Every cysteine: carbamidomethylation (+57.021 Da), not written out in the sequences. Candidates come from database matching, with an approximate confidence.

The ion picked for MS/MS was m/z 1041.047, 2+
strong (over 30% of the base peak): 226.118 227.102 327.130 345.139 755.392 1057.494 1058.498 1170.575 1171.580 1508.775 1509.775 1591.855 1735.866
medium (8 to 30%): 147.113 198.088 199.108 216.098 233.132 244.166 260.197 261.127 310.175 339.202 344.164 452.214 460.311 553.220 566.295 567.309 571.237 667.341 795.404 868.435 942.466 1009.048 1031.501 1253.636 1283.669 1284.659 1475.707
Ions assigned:
y1 +K: 147.113
y2 +I: 260.197
y4 +SI: 460.311
y11: 1253.636
y14 +PLK: 1591.855
b2 +M[Oxidation]L: 261.127
b3-H2O: 344.164
a2: 233.132
parent-CH4SO++: 1009.048
Rank 1: M[Oxidation]LTQPLKESDAEVYSIIK
Probability correct: 90%
Calculated mass: 2080.0762 Da | Explained intensity: 18% | Bonds covered: 6 of 17 | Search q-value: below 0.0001 | Measured neutral mass: 2080.079 Da
Probable second peptide in the scan: QSEPEPQILDFQTQQYK, 2+, precursor 1040.01. Ions: b2 216.098, y2 310.175, b3 345.139, y4 566.295, b5 571.237, y5 667.341, y6 795.404, y7 942.466, y8 1057.494, y9 1170.575, y10 1283.669, y12 1508.775

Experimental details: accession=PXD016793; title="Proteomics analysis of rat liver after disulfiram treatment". The origin of the sample is Rattus norvegicus. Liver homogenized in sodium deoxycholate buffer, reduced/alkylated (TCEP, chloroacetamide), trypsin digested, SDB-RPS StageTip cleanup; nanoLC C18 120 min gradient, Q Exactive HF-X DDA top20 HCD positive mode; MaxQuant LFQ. The sample: strain: Sprague-Dawley; material: liver; treatment: none (standard diet alone); dose: 0 mg/kg body weight; medium: standard diet; time: 12 weeks. Protease used: trypsin. The fragments were produced by HCD.